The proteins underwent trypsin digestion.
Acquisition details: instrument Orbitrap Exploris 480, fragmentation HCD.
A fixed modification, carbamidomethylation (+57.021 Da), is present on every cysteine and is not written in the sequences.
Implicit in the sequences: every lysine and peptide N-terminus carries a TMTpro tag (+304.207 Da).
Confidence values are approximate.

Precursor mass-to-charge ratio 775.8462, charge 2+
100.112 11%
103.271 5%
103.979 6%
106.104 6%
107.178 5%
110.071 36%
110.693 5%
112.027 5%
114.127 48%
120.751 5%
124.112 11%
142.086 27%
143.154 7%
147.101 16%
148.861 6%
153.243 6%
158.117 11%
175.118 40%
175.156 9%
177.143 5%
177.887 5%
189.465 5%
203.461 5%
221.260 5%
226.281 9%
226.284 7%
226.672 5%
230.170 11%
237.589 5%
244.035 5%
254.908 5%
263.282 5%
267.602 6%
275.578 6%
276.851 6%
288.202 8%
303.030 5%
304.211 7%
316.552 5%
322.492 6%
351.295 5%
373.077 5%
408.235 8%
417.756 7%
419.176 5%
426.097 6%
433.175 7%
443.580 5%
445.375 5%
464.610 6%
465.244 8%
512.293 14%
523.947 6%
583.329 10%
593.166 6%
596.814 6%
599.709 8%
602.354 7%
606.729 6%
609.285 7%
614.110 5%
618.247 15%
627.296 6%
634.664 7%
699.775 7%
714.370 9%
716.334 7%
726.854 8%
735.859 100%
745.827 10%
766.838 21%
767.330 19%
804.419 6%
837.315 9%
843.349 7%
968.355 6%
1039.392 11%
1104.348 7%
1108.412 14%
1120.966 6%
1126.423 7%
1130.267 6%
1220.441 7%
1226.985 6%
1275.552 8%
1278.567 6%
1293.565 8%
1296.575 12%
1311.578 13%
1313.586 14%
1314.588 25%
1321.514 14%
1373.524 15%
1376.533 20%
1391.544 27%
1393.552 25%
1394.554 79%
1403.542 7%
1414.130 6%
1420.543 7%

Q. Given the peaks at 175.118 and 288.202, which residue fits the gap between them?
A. Measured gap 113.084 versus residue mass 113.084: a match to leucine or isoleucine (L/I).

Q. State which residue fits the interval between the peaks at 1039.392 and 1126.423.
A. The residue matching the gap of 87.031 is serine (S), residue mass 87.032.

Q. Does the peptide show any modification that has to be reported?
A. Yes - phosphorylation on Y2.

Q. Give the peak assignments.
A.
110.071: imm H
175.118: y1+
288.202: y2+
408.235: y3-NH3+
465.244: b1+
512.293: y4+
583.329: y5+
714.370: y6+
726.854: prec-H3PO4++
766.838: prec-H2O++
767.330: prec-NH3++
837.315: b3+
968.355: b4+
1039.392: b5+
1108.412: b6-H2O+
1126.423: b6+

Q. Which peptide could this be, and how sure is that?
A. CY(ph)EMASHLR 0.99

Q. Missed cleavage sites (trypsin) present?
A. Missed sites: 0.